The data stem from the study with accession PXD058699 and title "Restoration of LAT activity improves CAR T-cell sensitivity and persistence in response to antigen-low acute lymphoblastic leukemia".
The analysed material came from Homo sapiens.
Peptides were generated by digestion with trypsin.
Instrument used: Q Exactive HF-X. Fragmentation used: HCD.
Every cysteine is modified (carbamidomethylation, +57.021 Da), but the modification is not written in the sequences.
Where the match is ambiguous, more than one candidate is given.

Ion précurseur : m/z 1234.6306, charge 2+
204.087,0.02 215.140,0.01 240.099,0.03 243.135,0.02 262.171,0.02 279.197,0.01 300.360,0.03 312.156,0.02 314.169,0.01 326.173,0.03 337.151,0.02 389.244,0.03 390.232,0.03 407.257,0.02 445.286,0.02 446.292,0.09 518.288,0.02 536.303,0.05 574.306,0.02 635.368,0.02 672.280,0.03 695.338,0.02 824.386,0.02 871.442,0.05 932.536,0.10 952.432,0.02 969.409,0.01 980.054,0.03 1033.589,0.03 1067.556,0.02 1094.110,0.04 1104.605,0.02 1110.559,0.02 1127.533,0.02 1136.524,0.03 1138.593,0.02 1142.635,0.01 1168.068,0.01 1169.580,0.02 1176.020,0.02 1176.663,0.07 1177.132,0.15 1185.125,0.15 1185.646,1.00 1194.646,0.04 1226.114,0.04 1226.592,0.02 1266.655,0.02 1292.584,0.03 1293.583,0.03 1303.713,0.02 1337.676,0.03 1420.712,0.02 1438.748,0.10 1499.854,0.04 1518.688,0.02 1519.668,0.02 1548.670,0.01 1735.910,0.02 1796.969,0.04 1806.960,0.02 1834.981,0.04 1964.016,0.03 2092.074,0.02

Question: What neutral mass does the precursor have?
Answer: Multiplying (m/z − 1.00728) by 2 gives a neutral mass of 2467.247 Da.

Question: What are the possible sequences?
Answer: NS[Phospho]VER[Label:13C(6)]PAEPVAGAATPSLVEQQK[Label:2H(4)] (almost certain, 99%)

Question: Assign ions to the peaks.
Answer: 1185.646 prec-H3PO4^2, 932.536 y8, 1438.748 b15-H3PO4, 871.442 b8-H3PO4, 536.303 y4, 1499.854 y15, 1094.110 y21^2, 1796.969 y18, 1834.981 b19-H3PO4, 1226.114 prec-NH3^2, 326.173 int(EPV), 1337.676 b14-H3PO4, 980.054 y19^2, 1964.016 b20-H3PO4, 1033.589 y9, 1293.583 b12, 672.280 b5, 389.244 y3-H2O, 390.232 y3-NH3, 574.306 b5-H3PO4, 1303.713 y13, 1735.910 b18-H3PO4, 1138.593 b11-H3PO4, 407.257 y3, 262.171 y2-NH3, 635.368 y5, 2092.074 b21-H3PO4, 1266.655 b13-H3PO4, 1104.605 y10, 1518.688 b15-H2O, 1519.668 b15-NH3, 518.288 y4-H2O, 1067.556 b10-H3PO4, 1110.559 b22-H3PO4^2, 969.409 b8, 279.197 y2

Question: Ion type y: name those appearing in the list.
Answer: y2, y3, y4, y5, y8, y9, y10, y13, y15, y18, y19 and y21.

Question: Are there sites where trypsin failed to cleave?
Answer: There are none.

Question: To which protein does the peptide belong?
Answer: Death-inducer obliterator 1 (DIDO1, Q9BTC0), residues 1455 to 1477.

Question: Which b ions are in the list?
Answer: b5, b8 and b12.